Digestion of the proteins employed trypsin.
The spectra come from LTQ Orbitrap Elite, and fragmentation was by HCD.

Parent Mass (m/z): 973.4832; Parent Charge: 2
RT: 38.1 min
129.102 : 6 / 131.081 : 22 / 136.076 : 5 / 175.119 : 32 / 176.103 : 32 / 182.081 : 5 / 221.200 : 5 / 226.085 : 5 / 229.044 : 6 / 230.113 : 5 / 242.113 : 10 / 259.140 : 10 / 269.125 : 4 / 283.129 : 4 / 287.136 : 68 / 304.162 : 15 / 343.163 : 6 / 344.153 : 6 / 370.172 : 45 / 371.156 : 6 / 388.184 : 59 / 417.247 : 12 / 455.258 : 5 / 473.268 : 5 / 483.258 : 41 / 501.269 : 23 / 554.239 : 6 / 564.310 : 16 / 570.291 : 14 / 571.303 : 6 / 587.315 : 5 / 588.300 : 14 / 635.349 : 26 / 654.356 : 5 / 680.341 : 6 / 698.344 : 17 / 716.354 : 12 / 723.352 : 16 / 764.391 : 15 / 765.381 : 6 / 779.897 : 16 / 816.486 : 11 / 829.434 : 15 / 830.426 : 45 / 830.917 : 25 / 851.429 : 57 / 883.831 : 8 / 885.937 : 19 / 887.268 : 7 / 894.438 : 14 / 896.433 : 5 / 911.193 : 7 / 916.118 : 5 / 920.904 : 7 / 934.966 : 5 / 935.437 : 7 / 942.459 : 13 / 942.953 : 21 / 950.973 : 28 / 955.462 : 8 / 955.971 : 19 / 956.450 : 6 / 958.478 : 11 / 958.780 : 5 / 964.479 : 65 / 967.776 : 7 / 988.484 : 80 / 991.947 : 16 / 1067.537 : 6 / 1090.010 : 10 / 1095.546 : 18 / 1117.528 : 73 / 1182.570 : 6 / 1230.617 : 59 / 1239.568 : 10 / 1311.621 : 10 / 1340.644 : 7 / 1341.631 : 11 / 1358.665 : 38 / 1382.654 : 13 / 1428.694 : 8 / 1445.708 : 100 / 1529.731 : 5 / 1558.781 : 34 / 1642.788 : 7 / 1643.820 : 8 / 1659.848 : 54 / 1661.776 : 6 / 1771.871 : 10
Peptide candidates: {"(+57.02)-TQTLSQLEHSEAFIER": "moderate, 80%"}
Fragment matches: 1445.708 = y12, 988.484 = y8, 1117.528 = y9, 287.136 = b2, 964.479 = precursor-H2O²⁺, 388.184 = b3, 1230.617 = y10, 851.429 = y7, 1659.848 = y14, 830.426 = y14²⁺, 370.172 = b3-H2O, 483.258 = b4-H2O, 1358.665 = y11, 1558.781 = y13, 175.119 = y1, 635.349 = y5, 501.269 = b4, 131.081 = a1, 885.937 = y15-NH3²⁺, 1095.546 = b9, 698.344 = b6-H2O, 564.310 = y4, 779.897 = y13²⁺, 723.352 = y12²⁺, 304.162 = y2, 764.391 = y6, 829.434 = b7, 570.291 = b5-H2O, 588.300 = b5, 894.438 = y15²⁺, 1382.654 = b12, 417.247 = y3, 716.354 = b6, 958.478 = b8, 1341.631 = y11-NH3, 1311.621 = b11, 1771.871 = b15, 259.140 = a2, 1428.694 = y12-NH3, 1642.788 = b14, 1340.644 = y11-H2O, 1182.570 = b10, 371.156 = b3-NH3, 1529.731 = b13, 230.113 = internal-QT, 269.125 = b2-H2O